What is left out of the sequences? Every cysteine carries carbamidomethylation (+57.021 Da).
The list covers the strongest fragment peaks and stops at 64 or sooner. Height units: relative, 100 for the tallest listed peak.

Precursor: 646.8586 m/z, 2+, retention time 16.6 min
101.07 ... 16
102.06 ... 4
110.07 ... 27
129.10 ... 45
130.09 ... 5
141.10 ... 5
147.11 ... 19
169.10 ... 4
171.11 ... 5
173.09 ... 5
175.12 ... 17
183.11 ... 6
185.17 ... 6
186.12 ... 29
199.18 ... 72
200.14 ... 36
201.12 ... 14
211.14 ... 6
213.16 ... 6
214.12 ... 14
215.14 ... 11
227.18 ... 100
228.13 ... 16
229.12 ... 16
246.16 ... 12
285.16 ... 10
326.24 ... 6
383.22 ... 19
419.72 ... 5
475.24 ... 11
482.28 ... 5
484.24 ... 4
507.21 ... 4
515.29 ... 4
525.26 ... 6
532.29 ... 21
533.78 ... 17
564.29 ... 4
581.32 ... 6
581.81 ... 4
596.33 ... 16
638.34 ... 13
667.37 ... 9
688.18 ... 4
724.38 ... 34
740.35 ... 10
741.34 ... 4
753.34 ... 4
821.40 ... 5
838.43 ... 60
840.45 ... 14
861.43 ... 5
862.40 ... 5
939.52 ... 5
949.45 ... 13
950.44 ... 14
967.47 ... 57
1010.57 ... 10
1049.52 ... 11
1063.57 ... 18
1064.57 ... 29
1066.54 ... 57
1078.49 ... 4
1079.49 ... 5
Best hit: LLVENGANVHAR [high, 99%]
Modifications: none
Elemental formula: C55H93N19O17
Precursor error: +2.3 ppm
Bond coverage: 9 of 11
From protein: Transient receptor potential cation channel subfamily V member 2 (TRPV2, Q9Y5S1)
Position in protein: 181-192
Species: Homo sapiens
Residues whose order the peaks leave open: G6-A7
Assigned peaks:
* 175.12 = y1+
* 246.16 = y2+
* 383.22 = y3+
* 482.28 = y4+
* 596.33 = y5+
* 724.38 = y7+
* 838.43 = y8+
* 419.72 = y8++
* 967.47 = y9+
* 484.24 = y9++
* 1066.54 = y10+
* 533.78 = y10++
* 227.18 = b2+
* 326.24 = b3+
* 821.40 = y8-NH3+
* 950.44 = y9-NH3+
* 475.24 = y9-H2O++
* 1049.52 = y10-NH3+
* 525.26 = y10-NH3++
* 581.32 = y11-H2O++
* 581.81 = y11-NH3++
* 199.18 = a2+
* 638.34 = precursor-NH3++
* 185.17 = LV-CO internal
* 186.12 = NV-CO internal
* 201.12 = VE-CO internal
* 213.16 = LV internal
* 214.12 = NV internal
* 229.12 = VE internal
* 285.16 = ANV internal
* 102.06 = immonium E
* 110.07 = immonium H

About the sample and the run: Taxonomy: Homo sapiens. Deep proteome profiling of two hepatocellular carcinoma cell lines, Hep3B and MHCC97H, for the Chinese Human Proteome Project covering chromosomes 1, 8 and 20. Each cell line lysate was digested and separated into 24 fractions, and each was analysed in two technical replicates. Sample details: run type: fraction series; strain: MHCC97H; material: cells; health: hepatocellular carcinoma; method: Q Exactive, data-dependent LC-MS/MS; fraction: fraction 4. Precursors were fragmented using HCD.